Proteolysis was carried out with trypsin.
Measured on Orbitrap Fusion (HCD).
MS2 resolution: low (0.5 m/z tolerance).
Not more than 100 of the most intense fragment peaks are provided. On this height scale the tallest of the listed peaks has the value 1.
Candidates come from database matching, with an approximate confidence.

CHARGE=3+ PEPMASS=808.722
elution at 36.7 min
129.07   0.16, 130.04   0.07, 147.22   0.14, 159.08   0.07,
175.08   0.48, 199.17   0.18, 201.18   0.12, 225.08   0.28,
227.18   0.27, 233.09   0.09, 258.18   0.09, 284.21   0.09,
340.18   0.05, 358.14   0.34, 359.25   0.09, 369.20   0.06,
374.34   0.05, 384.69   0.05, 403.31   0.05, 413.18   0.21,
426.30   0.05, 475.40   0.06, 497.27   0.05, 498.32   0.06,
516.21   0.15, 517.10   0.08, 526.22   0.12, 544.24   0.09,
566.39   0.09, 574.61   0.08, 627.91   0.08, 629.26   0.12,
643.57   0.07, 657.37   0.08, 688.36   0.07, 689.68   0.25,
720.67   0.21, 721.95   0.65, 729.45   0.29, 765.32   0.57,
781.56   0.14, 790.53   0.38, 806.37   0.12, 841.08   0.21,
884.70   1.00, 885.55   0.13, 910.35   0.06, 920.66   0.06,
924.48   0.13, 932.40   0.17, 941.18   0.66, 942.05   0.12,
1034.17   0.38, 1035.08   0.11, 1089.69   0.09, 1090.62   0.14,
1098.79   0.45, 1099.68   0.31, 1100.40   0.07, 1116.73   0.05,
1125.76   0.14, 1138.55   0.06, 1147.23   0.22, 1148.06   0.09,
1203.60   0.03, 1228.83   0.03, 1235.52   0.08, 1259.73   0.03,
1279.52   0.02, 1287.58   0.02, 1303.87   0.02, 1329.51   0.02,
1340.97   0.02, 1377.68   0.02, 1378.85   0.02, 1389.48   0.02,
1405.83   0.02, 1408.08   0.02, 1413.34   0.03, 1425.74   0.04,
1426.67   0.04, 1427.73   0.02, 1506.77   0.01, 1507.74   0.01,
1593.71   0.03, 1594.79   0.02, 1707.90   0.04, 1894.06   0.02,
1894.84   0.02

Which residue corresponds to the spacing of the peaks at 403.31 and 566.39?
Observed difference: 163.08. Matching residue: tyrosine (Y). Residue mass: 163.06.

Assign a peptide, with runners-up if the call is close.
MPEWLSTHPSHGNRVEYLDR
Reliability: very high

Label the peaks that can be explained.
[(159.08, "immonium W"), (175.08, "y1"), (201.18, "a2"), (340.18, "b3-H2O"), (358.14, "b3"), (359.25, "b3 iso1"), (403.31, "y3"), (516.21, "a4"), (526.22, "b4-H2O"), (544.24, "b4"), (566.39, "y4"), (627.91, "y16(3+)"), (657.37, "b5"), (689.68, "y17(3+)"), (721.95, "y12(2+)"), (765.32, "y19(3+)"), (781.56, "y13-H2O(2+)"), (790.53, "y13(2+)"), (841.08, "y14(2+)"), (884.70, "y15(2+)"), (941.18, "y16(2+)"), (1034.17, "y17(2+)"), (1089.69, "y18-H2O(2+)"), (1098.79, "y18(2+)"), (1116.73, "b19-H2O(2+)"), (1125.76, "b19(2+)"), (1147.23, "y19(2+)"), (1425.74, "y12-NH3"), (1426.67, "y12-NH3 iso1")]

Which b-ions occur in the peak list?
b3, b4, b5 and b19.